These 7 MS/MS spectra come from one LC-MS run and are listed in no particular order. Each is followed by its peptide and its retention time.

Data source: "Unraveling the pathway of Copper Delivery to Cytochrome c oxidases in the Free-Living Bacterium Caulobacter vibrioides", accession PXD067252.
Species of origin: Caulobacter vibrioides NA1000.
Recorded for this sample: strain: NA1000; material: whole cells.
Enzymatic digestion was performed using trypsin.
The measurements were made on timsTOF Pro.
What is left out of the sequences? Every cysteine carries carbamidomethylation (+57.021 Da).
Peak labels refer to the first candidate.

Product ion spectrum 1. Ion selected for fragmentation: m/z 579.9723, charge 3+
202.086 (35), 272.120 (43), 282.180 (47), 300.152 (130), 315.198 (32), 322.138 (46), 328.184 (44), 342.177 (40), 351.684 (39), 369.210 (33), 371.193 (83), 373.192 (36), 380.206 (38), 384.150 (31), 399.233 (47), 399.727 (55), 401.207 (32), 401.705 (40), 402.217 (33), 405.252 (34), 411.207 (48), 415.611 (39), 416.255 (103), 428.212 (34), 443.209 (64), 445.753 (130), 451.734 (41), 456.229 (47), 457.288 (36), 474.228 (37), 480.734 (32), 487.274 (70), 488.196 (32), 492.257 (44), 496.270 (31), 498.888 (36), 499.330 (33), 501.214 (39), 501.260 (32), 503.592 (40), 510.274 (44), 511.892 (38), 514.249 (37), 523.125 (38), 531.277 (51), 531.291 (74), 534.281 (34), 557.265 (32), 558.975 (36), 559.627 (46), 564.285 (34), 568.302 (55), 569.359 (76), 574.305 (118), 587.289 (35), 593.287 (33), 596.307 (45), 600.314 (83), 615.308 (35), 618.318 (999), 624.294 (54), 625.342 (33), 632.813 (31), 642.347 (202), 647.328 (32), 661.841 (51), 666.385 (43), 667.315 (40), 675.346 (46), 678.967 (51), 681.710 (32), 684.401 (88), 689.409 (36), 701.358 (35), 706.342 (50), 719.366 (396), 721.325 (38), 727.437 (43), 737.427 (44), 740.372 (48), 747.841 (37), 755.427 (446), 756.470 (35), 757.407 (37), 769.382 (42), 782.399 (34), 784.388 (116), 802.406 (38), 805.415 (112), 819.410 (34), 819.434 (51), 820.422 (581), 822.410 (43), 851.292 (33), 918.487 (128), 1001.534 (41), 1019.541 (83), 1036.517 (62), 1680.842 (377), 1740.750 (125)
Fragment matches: {"y3": 416.26, "y4": 531.29, "y5": 618.32, "y6": 719.37, "y7": 820.42, "b5": 569.36, "b6": 684.40, "b7": 755.43, "b8": 918.49, "b9": 1019.54, "b9++": 510.27, "b12++": 661.84, "b14++": 782.40, "y3-NH3": 399.23, "y5-H2O": 600.31, "y6-H2O": 701.36, "y7-H2O": 802.41, "y7-H2O++": 401.71, "y9-H2O": 1036.52, "y11-H2O++": 632.81, "b6-H2O": 666.39, "b7-H2O": 737.43, "b7-H2O++": 369.21, "b9-H2O": 1001.53, "b9-H2O++": 501.26, "a7": 727.44, "precursor-NH3+++": 574.31, "internal-DVL": 328.18}
Ranking:
1. LKDVLDAYTTSDLQR, 99%
tR = 34.1 min

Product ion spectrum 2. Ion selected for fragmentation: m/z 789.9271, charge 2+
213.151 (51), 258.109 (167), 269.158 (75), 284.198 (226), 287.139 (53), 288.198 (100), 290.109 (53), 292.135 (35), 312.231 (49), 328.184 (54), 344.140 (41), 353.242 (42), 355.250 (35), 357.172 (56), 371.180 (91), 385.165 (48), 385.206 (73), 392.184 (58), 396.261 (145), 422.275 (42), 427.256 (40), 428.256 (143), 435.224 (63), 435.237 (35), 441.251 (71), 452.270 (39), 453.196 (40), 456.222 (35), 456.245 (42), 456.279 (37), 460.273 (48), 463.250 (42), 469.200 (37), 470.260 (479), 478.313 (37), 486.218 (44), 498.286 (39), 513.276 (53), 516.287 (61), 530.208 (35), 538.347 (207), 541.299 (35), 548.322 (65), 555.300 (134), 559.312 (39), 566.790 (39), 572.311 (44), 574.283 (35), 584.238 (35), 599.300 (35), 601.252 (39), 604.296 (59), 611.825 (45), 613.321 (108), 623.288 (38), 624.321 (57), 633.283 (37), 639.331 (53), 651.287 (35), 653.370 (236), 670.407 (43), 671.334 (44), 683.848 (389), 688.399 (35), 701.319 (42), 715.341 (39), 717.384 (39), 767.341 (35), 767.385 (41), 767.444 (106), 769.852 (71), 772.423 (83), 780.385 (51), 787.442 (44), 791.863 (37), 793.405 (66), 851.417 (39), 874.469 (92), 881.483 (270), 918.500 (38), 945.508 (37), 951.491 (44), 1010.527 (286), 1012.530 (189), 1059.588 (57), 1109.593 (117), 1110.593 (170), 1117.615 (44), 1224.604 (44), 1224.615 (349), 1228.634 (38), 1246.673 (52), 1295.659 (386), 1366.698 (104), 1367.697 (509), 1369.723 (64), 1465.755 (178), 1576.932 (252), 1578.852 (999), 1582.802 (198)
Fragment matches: {"y2": 288.20, "y4": 538.35, "y5": 653.37, "y7": 881.48, "y7++": 441.25, "y8": 1010.53, "y9": 1109.59, "y9++": 555.30, "y10": 1224.62, "y11": 1295.66, "y12": 1366.70, "y12++": 683.85, "y13": 1465.76, "b3": 284.20, "b5": 470.26, "y10-NH3++": 604.30, "y11-H2O++": 639.33, "precursor": 1578.85, "internal-AAD": 258.11}
Ranking:
1. IVAADVEDLDHLLR, 99%
tR = 40.6 min

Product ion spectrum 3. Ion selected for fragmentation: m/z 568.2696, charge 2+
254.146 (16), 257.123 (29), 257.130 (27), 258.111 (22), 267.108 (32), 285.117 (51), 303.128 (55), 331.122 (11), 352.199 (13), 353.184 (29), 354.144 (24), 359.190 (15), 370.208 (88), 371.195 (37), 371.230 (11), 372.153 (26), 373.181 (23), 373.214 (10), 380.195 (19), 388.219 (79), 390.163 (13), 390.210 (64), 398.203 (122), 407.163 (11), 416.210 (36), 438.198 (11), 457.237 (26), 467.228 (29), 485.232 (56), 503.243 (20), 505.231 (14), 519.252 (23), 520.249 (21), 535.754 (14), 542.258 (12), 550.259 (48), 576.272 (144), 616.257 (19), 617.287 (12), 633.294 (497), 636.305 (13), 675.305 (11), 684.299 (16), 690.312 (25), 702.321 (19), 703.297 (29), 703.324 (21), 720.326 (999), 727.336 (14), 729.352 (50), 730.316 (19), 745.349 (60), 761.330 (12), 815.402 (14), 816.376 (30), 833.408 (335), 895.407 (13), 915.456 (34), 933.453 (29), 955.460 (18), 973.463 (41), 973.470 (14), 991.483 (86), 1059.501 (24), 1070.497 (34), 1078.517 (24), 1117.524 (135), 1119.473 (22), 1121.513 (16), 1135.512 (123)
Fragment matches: {"y3": 390.21, "y4": 519.25, "y5": 576.27, "y6": 633.29, "y7": 720.33, "y8": 833.41, "y10": 991.48, "y11": 1078.52, "b4": 303.13, "b5": 416.21, "b6": 503.24, "b8": 617.29, "y3-NH3": 373.18, "y6-NH3": 616.26, "y7-H2O": 702.32, "y7-NH3": 703.30, "y8-H2O": 815.40, "y8-NH3": 816.38, "y10-H2O": 973.47, "b4-H2O": 285.12, "b5-H2O": 398.20, "b6-H2O": 485.23, "b7-H2O": 542.26, "a5": 388.22, "internal-SGGE": 331.12, "internal-SGTL": 359.19}
Ranking:
1. GSGTLSGGESQR, 99%
tR = 12.5 min

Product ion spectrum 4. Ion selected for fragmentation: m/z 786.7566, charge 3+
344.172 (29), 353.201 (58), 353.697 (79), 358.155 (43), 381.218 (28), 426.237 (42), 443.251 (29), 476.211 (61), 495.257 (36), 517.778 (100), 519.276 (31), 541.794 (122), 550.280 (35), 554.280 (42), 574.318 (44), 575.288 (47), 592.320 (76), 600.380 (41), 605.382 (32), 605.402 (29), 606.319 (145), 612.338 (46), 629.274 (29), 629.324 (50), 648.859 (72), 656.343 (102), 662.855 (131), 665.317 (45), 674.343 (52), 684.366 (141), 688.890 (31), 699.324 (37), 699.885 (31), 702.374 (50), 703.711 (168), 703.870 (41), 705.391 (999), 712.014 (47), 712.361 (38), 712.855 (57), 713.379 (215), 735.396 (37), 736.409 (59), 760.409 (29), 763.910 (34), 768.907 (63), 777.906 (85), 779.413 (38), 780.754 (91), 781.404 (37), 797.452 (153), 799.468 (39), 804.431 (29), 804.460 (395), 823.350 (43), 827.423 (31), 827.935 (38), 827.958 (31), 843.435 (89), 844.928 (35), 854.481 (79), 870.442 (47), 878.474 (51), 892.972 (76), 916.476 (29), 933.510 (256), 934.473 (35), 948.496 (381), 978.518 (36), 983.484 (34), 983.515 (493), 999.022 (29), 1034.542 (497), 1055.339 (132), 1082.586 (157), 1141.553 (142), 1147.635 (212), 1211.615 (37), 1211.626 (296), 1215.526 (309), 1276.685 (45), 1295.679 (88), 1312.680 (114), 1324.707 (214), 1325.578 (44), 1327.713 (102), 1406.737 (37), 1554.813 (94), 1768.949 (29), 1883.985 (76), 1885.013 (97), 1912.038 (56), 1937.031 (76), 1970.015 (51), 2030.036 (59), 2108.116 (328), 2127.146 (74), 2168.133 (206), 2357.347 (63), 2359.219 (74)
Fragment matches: {"y3": 381.22, "y5": 495.26, "y7": 705.39, "y7++": 353.20, "y8": 804.46, "y9": 933.51, "y10": 1034.54, "y10++": 517.78, "y11": 1147.64, "y11++": 574.32, "y12": 1276.69, "y15++": 781.40, "b6": 684.37, "b7": 797.45, "b8": 854.48, "b9": 983.52, "b10": 1082.59, "b10++": 541.79, "b11": 1211.63, "b11++": 606.32, "b12": 1324.71, "b12++": 662.86, "b13++": 713.38, "b14": 1554.81, "b14++": 777.91, "b15++": 827.42, "y9-NH3": 916.48, "y18-H2O": 1885.01, "y19-H2O++": 978.52, "b14-H2O++": 768.91, "precursor-H2O+++": 780.75, "internal-VEIT": 443.25}
Ranking:
1. LRDADLLGEVEITEVPLGGSFK, 99%
tR = 44.4 min

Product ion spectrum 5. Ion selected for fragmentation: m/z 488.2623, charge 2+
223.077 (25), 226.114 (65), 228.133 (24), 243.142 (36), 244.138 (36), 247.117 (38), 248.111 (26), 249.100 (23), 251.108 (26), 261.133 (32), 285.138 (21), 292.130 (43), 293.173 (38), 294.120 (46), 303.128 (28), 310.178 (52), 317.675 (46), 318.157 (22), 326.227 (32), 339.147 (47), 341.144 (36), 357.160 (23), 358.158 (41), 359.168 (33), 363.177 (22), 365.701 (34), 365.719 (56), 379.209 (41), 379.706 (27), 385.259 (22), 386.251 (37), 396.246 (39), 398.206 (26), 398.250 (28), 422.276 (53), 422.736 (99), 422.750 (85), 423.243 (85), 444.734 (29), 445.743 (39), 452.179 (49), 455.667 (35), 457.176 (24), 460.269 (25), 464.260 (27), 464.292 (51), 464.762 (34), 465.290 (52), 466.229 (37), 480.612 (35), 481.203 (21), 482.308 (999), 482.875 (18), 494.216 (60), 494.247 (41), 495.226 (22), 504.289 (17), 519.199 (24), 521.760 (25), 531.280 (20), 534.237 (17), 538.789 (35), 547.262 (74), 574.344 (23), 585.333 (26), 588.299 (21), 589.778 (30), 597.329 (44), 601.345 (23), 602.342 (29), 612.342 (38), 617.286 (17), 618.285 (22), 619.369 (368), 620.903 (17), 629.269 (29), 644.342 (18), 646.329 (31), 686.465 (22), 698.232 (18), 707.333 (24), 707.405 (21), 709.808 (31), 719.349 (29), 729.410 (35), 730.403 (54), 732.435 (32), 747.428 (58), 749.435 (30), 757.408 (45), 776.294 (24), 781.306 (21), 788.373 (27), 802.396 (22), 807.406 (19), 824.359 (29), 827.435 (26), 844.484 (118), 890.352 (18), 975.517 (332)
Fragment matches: {"y3": 385.26, "y4": 482.31, "y5": 619.37, "y6": 747.43, "y7": 844.48, "y7++": 422.75, "b3": 357.16, "b4": 494.22, "y4-NH3": 465.29, "y5-NH3": 602.34, "y6-NH3": 730.40, "y6-NH3++": 365.70, "b3-H2O": 339.15, "precursor": 975.52, "internal-PQH": 363.18}
Ranking:
1. MPQHPPLR, 99%
tR = 18.4 min

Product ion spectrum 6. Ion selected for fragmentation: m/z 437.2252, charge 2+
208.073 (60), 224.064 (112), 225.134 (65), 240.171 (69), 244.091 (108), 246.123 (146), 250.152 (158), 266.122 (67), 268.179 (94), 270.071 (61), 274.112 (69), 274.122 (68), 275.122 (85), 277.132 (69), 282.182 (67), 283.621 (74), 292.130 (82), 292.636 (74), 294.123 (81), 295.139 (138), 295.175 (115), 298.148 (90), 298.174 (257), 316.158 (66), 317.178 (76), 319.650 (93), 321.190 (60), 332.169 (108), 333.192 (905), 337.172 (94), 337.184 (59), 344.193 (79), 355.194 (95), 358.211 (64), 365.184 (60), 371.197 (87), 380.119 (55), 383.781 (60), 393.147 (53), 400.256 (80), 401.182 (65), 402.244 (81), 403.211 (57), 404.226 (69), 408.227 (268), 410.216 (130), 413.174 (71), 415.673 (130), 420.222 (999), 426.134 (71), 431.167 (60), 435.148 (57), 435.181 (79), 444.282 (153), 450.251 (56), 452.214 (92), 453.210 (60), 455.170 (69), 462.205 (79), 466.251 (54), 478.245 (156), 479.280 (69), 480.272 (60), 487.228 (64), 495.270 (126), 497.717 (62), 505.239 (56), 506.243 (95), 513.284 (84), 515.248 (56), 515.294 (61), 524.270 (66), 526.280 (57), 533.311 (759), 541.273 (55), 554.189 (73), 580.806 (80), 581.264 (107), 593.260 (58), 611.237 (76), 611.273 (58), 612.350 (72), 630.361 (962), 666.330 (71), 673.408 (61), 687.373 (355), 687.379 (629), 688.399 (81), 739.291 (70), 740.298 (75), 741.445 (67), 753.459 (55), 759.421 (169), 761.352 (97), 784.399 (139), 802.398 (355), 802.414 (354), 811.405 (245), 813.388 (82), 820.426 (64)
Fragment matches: {"y2": 333.19, "y3": 420.22, "y4": 533.31, "y5": 630.36, "y6": 687.38, "y6++": 344.19, "y7": 802.41, "b3": 244.09, "y4-H2O": 515.29, "y5-H2O": 612.35, "y7-H2O": 784.40, "internal-PIS": 298.17, "internal-GPIS": 355.19}
Ranking:
1. ADGPISWK, 99%
tR = 28.1 min

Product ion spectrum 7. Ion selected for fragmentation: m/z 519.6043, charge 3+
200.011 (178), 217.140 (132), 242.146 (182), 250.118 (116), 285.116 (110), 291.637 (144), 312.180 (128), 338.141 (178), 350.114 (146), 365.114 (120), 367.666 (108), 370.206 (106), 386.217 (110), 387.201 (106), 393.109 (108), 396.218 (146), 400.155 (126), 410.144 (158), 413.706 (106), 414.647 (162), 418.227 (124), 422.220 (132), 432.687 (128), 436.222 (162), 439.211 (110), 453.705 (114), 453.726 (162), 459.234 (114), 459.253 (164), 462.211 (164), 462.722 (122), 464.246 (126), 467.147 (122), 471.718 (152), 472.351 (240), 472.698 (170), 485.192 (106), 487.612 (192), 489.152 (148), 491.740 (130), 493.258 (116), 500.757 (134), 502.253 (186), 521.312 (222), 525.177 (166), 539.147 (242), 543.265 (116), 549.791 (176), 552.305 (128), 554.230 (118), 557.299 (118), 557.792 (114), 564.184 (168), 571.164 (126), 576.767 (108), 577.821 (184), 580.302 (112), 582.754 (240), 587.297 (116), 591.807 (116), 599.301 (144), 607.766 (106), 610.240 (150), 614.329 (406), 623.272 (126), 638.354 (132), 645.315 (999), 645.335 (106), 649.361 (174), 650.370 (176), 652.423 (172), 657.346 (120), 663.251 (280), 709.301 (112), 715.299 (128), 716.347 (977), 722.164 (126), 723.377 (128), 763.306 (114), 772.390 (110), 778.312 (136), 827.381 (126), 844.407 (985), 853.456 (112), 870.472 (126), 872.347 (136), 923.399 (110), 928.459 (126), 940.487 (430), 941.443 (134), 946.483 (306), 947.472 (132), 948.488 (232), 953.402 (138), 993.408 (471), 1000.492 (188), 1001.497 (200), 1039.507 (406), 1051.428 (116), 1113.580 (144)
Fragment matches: {"y2": 312.18, "y3": 459.25, "y5": 645.32, "y6": 716.35, "y7": 844.41, "y9": 1000.49, "y9++": 500.76, "y10": 1113.58, "y10++": 557.30, "b7": 614.33, "y7-NH3": 827.38, "y7-H2O++": 413.71, "y9-H2O++": 491.74, "a2": 217.14, "y9 iso1": 1001.50}
Ranking:
1. MIAGALGVQAGEFHR, 99%
tR = 33.5 min